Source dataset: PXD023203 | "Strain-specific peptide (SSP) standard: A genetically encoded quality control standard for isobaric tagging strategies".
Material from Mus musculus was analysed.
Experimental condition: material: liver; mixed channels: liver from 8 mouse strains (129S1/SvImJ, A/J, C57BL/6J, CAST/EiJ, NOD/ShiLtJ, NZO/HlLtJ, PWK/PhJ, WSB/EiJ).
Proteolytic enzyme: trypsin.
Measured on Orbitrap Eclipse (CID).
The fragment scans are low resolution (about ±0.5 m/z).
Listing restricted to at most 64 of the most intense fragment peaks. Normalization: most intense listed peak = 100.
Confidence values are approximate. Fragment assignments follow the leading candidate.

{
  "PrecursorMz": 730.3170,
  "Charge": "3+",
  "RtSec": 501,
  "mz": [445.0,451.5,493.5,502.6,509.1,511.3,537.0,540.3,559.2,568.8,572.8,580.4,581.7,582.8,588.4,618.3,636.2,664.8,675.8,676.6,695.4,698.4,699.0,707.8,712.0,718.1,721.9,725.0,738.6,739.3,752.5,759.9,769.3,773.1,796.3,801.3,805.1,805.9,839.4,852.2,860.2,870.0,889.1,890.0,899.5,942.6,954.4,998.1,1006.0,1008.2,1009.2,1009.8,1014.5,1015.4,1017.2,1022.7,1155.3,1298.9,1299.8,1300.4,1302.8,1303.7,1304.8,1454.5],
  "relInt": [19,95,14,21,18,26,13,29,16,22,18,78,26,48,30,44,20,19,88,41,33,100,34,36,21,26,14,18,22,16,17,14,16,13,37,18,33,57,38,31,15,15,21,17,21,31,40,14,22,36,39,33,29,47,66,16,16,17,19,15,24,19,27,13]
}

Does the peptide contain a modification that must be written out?
Yes, it is modified: a TMTpro tag on the N-terminus, carbamidomethylation on C1, carbamidomethylation on C7 and a TMTpro tag on K14.

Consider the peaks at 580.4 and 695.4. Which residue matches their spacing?
The separation is 115.0, consistent with aspartate (D) at residue mass 115.0.

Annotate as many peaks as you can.
y1+ +K(tmtpro) (451.5); y2+ +E (580.4); y3+ +D (695.4); y5+ +GS (839.4); y6+ +D (954.4); b6++ (502.6); b7++ +C(cam) (582.8); b8++ +A (618.3); b9++ +D (675.8); b13++ (870.0); b12-H2O++ or y12-H2O++ (796.3); y12++ or b12++ (805.1)

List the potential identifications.
(tmtpro)-C(cam)DGDHDC(cam)ADGSDEK(tmtpro), probability 99%

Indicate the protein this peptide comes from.
Prolow-density lipoprotein receptor-related protein 1 (Lrp1, Q91ZX7), residues 3595 to 3608.